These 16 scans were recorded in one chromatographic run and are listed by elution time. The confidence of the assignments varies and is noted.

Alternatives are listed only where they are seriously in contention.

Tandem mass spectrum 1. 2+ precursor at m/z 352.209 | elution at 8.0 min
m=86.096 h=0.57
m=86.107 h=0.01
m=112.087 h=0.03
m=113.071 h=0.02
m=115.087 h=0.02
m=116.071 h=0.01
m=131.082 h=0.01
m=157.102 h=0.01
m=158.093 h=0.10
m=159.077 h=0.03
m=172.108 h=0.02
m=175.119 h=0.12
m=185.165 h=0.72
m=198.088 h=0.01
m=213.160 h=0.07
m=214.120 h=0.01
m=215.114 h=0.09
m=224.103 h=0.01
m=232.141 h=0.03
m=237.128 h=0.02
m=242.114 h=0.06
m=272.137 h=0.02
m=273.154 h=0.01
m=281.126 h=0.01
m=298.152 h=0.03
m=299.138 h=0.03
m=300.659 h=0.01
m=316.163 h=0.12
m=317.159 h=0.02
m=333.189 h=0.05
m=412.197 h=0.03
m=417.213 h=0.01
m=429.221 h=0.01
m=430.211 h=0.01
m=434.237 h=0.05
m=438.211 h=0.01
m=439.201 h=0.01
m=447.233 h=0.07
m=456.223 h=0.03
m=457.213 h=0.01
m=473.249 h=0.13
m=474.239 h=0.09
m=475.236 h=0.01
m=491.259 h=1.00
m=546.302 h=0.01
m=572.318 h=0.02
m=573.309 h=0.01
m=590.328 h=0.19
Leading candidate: LVGTTGR, probability 0.98
Calculated monoisotopic mass: 702.4024 Da
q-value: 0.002
From protein: Uncharacterized protein (I4F81_012594, A0ACC3CJY5)
Order not shown by the fragments: none
Ions assigned: 86.10 immonium L/I | 112.09 immonium R-17 | 131.08 internal GT-28 | 158.09 y1-17 | 159.08 internal GT | 175.12 y1 | 185.17 a2 | 213.16 b2 | 215.11 y2-17 | 232.14 y2 | 237.13 y5-18^2+ | 316.16 y3-17 | 333.19 y3 | 417.21 y4-17 | 434.24 y4 | 473.25 y5-18 | 491.26 y5 | 572.32 y6-18 | 590.33 y6

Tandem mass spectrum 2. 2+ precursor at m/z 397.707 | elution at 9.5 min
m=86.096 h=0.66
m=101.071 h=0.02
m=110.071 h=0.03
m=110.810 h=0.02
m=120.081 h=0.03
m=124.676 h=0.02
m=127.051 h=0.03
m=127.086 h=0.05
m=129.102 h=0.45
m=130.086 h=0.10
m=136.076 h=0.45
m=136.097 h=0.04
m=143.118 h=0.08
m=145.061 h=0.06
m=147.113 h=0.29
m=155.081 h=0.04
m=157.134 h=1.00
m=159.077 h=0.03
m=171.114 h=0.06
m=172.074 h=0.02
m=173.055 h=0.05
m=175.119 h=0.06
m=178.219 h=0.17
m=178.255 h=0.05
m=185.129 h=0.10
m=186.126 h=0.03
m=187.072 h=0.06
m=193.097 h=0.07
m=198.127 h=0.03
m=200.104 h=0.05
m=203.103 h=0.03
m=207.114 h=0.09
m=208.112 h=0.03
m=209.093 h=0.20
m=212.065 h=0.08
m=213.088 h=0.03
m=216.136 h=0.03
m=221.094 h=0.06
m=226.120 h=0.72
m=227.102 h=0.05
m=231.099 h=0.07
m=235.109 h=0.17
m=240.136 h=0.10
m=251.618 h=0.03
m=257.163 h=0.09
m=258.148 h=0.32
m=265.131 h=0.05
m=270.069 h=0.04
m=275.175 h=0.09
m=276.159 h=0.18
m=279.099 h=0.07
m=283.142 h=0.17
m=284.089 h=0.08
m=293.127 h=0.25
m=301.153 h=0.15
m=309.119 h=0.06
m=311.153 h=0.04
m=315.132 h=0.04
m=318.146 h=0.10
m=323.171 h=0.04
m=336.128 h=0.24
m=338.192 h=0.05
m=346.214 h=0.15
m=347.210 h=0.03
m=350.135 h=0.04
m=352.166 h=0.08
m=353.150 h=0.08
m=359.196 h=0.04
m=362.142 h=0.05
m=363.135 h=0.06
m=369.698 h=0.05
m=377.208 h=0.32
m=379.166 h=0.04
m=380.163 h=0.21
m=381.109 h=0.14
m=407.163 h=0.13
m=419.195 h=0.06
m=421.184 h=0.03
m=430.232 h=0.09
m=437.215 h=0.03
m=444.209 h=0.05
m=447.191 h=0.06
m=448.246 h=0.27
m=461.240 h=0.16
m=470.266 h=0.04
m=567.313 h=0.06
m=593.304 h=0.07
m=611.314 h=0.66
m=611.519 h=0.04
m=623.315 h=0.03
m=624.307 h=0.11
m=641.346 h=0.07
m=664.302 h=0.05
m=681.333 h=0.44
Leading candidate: LGYDAQK, probability 0.95
Calculated monoisotopic mass: 793.3970 Da
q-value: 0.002
From protein: Uncharacterized protein (I4F81_002477, A0ACC3BPP5)
Order not shown by the fragments: none
Ions assigned: 86.10 immonium L/I | 101.07 immonium Q | 130.09 y1-17 | 136.08 immonium Y | 143.12 a2 | 147.11 y1 | 171.11 b2 | 257.16 y2-18 | 258.15 y2-17 | 275.18 y2 | 315.13 internal DAQ | 346.21 y3 | 407.16 internal GYDA | 444.21 y4-17 | 461.24 y4 | 624.31 y5 | 664.30 y6-17 | 681.33 y6

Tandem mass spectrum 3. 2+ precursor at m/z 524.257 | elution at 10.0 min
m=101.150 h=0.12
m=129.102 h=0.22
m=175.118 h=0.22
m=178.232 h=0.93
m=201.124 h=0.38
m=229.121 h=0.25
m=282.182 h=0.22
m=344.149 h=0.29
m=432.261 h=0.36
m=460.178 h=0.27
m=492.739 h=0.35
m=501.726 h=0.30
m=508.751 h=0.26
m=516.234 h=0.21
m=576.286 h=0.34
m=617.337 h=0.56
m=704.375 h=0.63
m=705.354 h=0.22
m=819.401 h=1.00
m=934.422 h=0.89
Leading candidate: LDDSGQSIGR, probability 0.98
Calculated monoisotopic mass: 1046.4993 Da
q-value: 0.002
From protein: Uncharacterized protein (I4F81_008742, A0ACC3C7R7)
Order not shown by the fragments: G5-Q6, S7-G9
Ions assigned: 175.12 y1 | 201.12 a2 | 229.12 b2 | 344.15 b3 | 432.26 y4 | 617.34 y6 | 704.38 y7 | 819.40 y8 | 934.42 y9

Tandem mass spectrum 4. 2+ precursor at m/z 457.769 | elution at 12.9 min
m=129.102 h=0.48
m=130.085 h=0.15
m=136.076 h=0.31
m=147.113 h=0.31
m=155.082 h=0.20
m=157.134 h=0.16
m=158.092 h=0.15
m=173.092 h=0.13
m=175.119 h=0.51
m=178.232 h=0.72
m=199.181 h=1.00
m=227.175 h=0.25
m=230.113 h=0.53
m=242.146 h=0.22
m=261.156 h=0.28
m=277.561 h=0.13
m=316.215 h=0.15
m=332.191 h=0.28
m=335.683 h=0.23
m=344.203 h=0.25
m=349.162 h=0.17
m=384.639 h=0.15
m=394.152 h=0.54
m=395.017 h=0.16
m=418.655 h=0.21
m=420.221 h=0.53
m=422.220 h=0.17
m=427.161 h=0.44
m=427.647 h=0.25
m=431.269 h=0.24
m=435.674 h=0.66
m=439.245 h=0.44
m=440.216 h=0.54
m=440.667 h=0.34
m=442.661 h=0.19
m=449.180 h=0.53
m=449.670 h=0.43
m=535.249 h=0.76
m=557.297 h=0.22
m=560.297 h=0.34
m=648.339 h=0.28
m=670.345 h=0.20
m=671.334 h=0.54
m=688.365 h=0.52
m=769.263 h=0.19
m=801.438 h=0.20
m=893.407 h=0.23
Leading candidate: LLQEVANK, probability 0.99
Calculated monoisotopic mass: 913.5233 Da
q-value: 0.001
From protein: Uncharacterized protein (I4F81_001906, A0ACC3BMU9)
Order not shown by the fragments: none
Ions assigned: 129.10 y1-18 | 130.09 y1-17 | 147.11 y1 | 199.18 a2 | 227.18 b2 | 261.16 y2 | 332.19 y3 | 335.68 y6-18^2+ | 431.27 y4 | 560.30 y5 | 670.35 y6-18 | 671.33 y6-17 | 688.37 y6 | 801.44 y7

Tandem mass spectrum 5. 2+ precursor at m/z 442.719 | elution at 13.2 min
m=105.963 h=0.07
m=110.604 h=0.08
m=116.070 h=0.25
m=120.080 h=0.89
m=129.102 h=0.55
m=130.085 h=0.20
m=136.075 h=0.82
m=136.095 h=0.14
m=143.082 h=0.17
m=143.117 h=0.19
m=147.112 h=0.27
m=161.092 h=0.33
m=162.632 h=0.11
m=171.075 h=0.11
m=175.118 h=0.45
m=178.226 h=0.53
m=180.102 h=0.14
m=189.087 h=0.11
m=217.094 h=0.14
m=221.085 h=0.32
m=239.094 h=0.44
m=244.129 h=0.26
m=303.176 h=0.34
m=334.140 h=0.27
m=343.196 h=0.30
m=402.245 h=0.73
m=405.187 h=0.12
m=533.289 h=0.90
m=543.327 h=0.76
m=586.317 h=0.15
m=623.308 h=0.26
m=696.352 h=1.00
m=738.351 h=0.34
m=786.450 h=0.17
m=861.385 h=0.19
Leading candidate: STYMVGAR, probability 0.95
Calculated monoisotopic mass: 883.4222 Da
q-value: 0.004
From protein: Uncharacterized protein (I4F81_005766, A0ACC3BZ28)
Order not shown by the fragments: S1-T2, G6-A7
Ions assigned: 136.08 immonium Y | 161.09 a2 | 171.08 b2-18 | 175.12 y1 | 189.09 b2 | 303.18 y3 | 334.14 b3-18 | 402.25 y4 | 533.29 y5 | 696.35 y6

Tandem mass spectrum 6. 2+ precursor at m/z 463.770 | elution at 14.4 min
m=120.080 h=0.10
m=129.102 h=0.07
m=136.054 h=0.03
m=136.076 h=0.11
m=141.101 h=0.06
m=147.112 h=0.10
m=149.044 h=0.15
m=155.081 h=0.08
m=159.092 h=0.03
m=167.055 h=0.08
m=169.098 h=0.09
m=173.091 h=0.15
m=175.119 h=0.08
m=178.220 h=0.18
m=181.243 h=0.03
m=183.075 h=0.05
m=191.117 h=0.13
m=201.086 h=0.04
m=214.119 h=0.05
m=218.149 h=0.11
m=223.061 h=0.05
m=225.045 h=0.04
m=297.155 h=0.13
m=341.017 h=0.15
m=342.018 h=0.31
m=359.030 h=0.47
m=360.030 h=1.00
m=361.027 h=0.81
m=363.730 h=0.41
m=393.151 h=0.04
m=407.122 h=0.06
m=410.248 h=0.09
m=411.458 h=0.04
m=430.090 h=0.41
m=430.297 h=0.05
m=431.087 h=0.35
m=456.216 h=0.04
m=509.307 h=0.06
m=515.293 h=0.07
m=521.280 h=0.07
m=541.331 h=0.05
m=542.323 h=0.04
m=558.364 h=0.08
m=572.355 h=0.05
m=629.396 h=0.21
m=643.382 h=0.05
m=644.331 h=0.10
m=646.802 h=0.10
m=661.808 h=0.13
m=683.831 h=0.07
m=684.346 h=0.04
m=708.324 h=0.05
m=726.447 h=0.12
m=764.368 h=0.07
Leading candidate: EAPAQLVAK, probability 0.95
Calculated monoisotopic mass: 925.5233 Da
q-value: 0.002
From protein: Uncharacterized protein (I4F81_010424, A0ACC3CDS3)
Order not shown by the fragments: E1-A2, L6-V7
Ions assigned: 129.10 y1-18 | 147.11 y1 | 173.09 a2 | 183.08 b2-18 | 201.09 b2 | 218.15 y2 | 363.73 y7^2+ | 430.30 y4 | 541.33 y5-17 | 558.36 y5 | 629.40 y6 | 726.45 y7

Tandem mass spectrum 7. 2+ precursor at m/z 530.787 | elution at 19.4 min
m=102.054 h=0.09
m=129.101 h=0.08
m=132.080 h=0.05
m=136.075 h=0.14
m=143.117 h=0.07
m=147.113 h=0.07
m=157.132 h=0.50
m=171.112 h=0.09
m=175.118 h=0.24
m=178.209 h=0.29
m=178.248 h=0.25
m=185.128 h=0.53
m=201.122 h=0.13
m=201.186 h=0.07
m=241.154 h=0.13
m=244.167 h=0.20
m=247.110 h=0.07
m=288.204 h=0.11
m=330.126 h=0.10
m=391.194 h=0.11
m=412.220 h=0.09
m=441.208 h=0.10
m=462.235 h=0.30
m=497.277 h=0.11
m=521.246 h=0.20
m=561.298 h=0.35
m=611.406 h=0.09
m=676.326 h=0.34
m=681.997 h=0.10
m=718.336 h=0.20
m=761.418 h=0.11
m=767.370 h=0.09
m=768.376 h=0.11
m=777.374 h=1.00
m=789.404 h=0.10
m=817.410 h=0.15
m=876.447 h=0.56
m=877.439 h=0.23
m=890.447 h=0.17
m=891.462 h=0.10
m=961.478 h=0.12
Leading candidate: ALVTDVASER, probability 0.99
Calculated monoisotopic mass: 1059.5560 Da
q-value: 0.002
Order not shown by the fragments: A1-L2, S8-E9
Ions assigned: 102.05 immonium E | 143.12 internal VA-28 | 157.13 a2 | 171.11 internal VA | 175.12 y1 | 185.13 b2 | 201.12 internal VT | 391.19 y3 | 462.24 y4 | 561.30 y5 | 676.33 y6 | 777.37 y7 | 876.45 y8

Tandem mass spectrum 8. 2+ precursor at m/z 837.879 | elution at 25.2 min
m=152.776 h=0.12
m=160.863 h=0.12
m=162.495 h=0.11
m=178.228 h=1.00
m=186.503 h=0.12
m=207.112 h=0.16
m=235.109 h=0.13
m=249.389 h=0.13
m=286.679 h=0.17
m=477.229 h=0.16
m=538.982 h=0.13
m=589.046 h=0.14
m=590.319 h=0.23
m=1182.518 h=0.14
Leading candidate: YAEEAYDSGVLTNDK, probability 0.60
Ions assigned: 207.11 a2 | 235.11 b2 | 477.23 y4 | 590.32 y5

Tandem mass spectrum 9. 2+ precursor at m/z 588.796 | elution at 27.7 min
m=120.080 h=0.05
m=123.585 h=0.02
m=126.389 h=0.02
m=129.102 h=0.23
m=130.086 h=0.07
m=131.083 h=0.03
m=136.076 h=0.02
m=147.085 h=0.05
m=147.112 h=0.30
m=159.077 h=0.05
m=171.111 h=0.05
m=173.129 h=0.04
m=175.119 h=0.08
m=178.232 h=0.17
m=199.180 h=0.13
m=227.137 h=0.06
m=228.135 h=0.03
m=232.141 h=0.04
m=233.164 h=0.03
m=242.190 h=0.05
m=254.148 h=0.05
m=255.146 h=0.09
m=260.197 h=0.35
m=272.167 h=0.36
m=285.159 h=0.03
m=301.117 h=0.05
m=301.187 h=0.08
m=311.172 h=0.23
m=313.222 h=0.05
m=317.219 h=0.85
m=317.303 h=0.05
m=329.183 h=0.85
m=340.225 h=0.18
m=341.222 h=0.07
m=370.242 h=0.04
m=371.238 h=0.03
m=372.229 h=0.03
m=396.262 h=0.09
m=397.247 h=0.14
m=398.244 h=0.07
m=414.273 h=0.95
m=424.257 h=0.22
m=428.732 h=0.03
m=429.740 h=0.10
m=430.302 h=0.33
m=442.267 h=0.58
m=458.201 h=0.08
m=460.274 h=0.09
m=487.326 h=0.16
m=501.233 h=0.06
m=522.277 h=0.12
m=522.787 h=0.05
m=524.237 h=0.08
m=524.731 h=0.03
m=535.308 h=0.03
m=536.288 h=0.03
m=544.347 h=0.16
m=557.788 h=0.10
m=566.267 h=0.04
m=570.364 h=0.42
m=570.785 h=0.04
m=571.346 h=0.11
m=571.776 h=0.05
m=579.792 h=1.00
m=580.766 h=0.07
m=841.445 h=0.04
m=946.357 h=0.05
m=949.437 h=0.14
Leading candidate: unassigned

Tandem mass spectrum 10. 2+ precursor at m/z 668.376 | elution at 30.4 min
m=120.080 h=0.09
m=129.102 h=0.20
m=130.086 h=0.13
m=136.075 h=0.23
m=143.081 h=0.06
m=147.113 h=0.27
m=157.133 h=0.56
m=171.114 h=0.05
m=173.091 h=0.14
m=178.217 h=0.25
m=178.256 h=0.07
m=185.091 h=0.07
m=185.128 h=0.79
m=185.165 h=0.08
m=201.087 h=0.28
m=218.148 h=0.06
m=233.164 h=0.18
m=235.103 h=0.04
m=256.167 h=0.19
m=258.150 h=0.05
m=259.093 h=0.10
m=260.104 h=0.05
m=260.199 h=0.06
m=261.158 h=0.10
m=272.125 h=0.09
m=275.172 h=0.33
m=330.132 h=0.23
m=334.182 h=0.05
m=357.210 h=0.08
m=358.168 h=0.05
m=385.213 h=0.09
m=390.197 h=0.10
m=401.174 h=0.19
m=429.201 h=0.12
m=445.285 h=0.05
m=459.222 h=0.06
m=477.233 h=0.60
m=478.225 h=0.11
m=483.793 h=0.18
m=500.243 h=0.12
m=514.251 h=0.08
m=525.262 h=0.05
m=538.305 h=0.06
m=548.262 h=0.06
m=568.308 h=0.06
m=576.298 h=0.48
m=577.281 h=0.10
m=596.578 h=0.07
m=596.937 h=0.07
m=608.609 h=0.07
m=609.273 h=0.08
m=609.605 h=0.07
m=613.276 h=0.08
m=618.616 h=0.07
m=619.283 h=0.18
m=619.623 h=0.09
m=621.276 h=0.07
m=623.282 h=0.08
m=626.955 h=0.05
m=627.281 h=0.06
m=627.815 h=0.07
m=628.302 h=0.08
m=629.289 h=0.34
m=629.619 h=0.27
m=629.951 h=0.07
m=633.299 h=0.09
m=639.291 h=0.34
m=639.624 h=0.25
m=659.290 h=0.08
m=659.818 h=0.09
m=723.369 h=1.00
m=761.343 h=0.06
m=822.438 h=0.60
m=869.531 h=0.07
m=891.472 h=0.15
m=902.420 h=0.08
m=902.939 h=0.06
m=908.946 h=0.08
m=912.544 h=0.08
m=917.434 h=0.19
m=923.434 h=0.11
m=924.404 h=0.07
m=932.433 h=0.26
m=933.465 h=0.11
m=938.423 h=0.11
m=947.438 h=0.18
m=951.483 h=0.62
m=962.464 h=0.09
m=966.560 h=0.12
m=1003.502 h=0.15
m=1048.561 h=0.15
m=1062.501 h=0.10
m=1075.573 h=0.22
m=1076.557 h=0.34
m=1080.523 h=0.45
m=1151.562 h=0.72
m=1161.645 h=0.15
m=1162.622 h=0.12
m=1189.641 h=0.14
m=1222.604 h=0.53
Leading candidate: LFYVRPDNALK, probability 0.40
Ions assigned: 120.08 immonium F | 129.10 y1-18 | 130.09 y1-17 | 136.08 immonium Y | 147.11 y1 | 233.16 a2 | 260.20 y2 | 261.16 b2 | 445.29 y4 | 538.31 y9^2+ | 891.47 b7 | 912.54 y8 | 1048.56 a9 | 1075.57 y9 | 1076.56 b9 | 1161.65 a10 | 1189.64 b10

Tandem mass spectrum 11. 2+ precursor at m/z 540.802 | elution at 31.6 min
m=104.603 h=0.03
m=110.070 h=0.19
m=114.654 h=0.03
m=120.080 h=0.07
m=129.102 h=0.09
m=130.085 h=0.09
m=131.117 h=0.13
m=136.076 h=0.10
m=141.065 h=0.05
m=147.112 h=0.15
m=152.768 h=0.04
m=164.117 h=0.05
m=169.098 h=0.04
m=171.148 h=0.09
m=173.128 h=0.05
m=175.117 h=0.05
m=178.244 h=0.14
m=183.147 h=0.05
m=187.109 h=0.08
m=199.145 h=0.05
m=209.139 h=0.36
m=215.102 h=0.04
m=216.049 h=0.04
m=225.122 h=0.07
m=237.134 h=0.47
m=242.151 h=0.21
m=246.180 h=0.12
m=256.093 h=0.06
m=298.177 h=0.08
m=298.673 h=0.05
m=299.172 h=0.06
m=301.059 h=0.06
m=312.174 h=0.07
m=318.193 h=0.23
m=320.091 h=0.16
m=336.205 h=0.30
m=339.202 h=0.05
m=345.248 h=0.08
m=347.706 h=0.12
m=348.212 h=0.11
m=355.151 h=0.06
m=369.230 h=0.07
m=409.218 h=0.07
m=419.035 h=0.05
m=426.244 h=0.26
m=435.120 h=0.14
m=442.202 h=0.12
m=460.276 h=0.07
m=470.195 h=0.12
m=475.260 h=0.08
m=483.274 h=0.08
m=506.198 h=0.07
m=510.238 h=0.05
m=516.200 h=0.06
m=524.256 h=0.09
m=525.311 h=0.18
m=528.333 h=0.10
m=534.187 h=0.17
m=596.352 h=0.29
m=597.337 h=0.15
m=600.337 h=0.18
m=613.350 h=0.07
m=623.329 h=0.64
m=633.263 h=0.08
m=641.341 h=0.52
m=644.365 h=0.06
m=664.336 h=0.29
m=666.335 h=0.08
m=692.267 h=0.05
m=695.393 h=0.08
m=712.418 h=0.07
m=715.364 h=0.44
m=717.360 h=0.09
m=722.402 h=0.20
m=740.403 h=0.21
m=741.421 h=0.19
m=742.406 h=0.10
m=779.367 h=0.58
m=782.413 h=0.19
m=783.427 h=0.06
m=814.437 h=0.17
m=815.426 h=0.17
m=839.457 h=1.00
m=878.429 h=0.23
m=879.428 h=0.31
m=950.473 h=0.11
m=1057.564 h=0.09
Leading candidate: LQGWAVGPPR, probability 0.98
Calculated monoisotopic mass: 1079.5876 Da
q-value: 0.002
From protein: Uncharacterized protein (I4F81_012744, A0ACC3CK57)
Order not shown by the fragments: L1-Q2
Ions assigned: 175.12 y1 | 225.12 b2-17 | 242.15 b2 | 299.17 b3 | 369.23 y3 | 409.22 y4-17 | 426.24 y4 | 525.31 y5 | 596.35 y6 | 839.46 y8 | 950.47 y9-17

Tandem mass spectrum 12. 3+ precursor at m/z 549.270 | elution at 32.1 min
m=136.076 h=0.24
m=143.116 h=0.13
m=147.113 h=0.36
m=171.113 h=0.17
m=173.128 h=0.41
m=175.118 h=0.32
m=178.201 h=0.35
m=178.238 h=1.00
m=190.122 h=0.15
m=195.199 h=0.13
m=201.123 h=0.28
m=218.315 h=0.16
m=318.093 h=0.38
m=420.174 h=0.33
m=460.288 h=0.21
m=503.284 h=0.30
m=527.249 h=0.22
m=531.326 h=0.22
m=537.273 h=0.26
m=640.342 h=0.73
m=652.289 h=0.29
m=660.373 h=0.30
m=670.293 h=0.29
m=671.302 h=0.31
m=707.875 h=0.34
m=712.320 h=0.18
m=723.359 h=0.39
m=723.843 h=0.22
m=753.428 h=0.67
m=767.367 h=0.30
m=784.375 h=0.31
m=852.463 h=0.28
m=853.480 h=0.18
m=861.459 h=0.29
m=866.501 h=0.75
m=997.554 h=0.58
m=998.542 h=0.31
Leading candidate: ISSDDMMIIHEQVK, probability 0.99
Calculated monoisotopic mass: 1644.7851 Da
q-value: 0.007
From protein: Uncharacterized protein (I4F81_005419, A0ACC3BY70)
Order not shown by the fragments: I1-S2, S3-M6, E11-V13
Ions assigned: 147.11 y1 | 173.13 a2 | 201.12 b2 | 318.09 internal SDD | 503.28 y4 | 640.34 y5 | 671.30 y11-17^2+ | 753.43 y6 | 866.50 y7 | 997.55 y8

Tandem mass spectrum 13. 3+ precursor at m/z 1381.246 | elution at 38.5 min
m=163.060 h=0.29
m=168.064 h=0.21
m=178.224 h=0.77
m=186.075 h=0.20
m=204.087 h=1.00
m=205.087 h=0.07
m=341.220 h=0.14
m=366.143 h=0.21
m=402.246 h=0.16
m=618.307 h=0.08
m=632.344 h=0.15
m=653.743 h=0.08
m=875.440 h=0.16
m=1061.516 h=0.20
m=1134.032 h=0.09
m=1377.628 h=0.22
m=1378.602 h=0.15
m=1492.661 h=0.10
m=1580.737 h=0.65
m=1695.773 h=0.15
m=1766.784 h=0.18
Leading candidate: no reliable match

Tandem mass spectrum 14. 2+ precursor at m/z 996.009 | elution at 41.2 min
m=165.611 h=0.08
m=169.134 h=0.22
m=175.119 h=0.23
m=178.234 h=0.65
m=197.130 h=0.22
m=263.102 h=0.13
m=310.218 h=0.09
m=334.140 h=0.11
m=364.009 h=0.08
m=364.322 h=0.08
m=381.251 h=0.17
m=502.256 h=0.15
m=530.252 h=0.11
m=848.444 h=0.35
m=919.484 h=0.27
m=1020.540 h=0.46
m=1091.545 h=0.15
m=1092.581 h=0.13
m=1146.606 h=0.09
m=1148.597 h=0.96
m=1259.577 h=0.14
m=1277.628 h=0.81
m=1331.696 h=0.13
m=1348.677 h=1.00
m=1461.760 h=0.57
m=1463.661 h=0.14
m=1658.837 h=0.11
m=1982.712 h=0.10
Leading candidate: FDAPVLAEGATAGTETSVVR, probability 0.99
Calculated monoisotopic mass: 1990.0007 Da
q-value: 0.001
From protein: Uncharacterized protein (I4F81_002158, A0ACC3BNJ2)
Order not shown by the fragments: F1-D2, P4-V5, G9-A10, G13-V19
Ions assigned: 169.13 internal PV-28 | 175.12 y1 | 197.13 internal PV | 263.10 b2 | 334.14 b3 | 381.25 internal APVL | 502.26 y10-17^2+ | 530.25 b5 | 848.44 y8 | 919.48 y9 | 1020.54 y10 | 1148.60 y12 | 1277.63 y13 | 1348.68 y14 | 1461.76 y15

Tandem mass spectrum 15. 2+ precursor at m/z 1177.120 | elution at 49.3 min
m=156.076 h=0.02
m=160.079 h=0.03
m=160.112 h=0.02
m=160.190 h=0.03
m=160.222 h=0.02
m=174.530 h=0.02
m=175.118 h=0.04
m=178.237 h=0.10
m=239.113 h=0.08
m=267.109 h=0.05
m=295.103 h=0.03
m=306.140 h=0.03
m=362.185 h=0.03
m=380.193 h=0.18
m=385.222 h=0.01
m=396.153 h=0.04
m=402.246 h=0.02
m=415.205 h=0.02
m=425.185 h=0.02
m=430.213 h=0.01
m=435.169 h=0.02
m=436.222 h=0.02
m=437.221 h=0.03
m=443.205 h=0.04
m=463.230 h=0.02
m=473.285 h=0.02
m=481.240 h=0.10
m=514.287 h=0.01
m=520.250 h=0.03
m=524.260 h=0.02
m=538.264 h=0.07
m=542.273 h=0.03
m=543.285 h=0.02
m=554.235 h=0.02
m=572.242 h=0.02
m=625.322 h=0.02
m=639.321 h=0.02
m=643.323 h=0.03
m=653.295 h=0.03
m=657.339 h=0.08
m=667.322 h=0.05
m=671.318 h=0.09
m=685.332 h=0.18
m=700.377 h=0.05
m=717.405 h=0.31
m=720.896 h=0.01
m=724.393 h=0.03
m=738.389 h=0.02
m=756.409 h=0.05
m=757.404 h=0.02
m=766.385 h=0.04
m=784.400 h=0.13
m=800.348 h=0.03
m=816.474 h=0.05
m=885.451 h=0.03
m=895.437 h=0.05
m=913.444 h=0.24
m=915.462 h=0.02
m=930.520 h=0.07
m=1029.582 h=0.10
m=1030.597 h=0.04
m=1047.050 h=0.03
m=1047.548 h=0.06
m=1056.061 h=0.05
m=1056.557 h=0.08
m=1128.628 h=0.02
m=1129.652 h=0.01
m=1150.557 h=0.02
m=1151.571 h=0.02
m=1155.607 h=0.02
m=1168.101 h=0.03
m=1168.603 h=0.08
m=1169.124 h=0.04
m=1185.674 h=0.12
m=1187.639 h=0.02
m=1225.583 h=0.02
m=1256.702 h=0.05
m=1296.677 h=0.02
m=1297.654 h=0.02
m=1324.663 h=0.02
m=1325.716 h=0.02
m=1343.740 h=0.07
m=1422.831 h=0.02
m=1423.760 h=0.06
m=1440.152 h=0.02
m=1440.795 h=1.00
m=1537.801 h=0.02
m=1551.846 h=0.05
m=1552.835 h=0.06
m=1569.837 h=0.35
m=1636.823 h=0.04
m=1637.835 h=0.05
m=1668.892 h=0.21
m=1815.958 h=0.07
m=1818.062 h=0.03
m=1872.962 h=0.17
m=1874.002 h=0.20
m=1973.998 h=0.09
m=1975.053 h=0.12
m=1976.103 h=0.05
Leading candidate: unidentified

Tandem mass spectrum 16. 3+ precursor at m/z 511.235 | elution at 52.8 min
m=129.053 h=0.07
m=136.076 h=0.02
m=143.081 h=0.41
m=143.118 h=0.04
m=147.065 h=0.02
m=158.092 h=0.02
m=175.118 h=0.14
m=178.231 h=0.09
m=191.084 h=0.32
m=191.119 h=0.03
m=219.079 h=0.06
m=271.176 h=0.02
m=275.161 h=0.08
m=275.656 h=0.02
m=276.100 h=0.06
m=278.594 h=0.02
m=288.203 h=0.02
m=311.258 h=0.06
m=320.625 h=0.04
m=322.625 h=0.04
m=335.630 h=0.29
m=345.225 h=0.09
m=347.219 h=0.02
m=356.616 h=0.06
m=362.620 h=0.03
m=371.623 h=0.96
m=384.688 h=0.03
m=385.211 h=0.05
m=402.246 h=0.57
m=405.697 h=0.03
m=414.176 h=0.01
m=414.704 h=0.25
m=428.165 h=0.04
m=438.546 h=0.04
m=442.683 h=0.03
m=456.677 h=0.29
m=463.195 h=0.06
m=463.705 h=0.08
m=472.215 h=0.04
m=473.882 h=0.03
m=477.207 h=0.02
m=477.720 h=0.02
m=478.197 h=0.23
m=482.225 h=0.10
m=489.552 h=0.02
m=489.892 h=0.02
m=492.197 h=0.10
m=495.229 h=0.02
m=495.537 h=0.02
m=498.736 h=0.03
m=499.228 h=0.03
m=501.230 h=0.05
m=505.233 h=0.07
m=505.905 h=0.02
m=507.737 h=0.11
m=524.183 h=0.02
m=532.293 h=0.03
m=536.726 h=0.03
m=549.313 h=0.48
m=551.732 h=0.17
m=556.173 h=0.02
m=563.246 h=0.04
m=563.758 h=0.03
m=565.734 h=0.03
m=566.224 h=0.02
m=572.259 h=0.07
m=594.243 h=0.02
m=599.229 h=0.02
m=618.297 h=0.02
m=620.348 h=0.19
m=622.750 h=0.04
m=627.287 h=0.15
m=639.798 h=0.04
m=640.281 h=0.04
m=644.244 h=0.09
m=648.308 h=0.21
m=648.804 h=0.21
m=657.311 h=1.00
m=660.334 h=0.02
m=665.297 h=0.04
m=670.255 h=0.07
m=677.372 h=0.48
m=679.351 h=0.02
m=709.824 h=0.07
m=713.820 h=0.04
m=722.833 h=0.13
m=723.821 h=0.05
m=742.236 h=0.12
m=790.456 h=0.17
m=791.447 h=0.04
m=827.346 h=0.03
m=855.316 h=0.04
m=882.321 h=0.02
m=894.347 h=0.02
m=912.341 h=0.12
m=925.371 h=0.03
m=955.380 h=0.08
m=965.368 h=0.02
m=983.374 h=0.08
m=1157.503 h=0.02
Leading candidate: unknown

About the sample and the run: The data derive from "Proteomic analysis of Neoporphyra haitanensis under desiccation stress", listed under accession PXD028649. Organism: Pyropia haitanensis. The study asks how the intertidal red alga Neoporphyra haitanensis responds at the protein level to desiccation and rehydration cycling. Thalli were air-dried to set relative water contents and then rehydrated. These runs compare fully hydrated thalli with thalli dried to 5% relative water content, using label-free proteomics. Sample details: material: thalli; treatment: desiccation to 5% relative water content. Digestion: trypsin. MS/MS on Orbitrap Fusion Lumos, fragmentation by HCD.